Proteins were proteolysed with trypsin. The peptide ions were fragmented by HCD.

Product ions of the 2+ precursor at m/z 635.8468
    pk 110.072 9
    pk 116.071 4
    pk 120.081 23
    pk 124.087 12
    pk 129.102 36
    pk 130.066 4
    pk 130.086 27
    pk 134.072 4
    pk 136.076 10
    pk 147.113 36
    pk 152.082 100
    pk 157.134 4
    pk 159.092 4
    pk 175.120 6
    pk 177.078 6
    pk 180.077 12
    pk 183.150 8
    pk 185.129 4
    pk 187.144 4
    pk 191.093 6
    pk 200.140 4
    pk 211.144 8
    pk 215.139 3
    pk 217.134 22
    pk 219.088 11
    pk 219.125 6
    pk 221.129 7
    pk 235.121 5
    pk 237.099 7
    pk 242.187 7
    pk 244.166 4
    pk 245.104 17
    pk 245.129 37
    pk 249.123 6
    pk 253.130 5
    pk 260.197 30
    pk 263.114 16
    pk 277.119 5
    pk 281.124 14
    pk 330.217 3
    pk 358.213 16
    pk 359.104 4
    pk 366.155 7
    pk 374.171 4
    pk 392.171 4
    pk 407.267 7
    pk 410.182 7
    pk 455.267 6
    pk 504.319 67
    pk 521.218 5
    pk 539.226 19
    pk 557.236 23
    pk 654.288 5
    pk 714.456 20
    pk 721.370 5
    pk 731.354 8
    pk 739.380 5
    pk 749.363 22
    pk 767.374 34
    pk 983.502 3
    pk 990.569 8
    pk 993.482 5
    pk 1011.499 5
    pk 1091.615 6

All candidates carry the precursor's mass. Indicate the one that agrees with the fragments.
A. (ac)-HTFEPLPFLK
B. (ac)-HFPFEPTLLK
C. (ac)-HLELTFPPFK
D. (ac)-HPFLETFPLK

A, peptide (ac)-HTFEPLPFLK. Counting the matched b and y ions gives 13 for A, 5 for B, 3 for C and 7 for D.

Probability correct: 99%
Fragment matches: 110.072: immonium H | 120.081: immonium F | 129.102: y1-H2O | 130.086: y1-NH3 | 147.113: y1 | 152.082: a1 | 180.077: b1 | 183.150: internal PL-CO | 211.144: internal PL | 217.134: internal PF-CO | 221.129: internal TF-CO | 242.187: y2-H2O | 245.129: internal PF | 249.123: internal TF | 253.130: a2 | 260.197: y2 | 263.114: b2-H2O | 277.119: internal FE | 281.124: b2 | 358.213: internal LPF | 374.171: internal FEP | 407.267: y3 | 410.182: b3-H2O | 455.267: internal PLPF | 504.319: y4 | 539.226: b4-H2O | 557.236: b4 | 654.288: b5 | 714.456: y6 | 739.380: a6 | 749.363: b6-H2O | 767.374: b6 | 983.502: a8 | 990.569: y8 | 993.482: b8-H2O | 1011.499: b8 | 1091.615: y9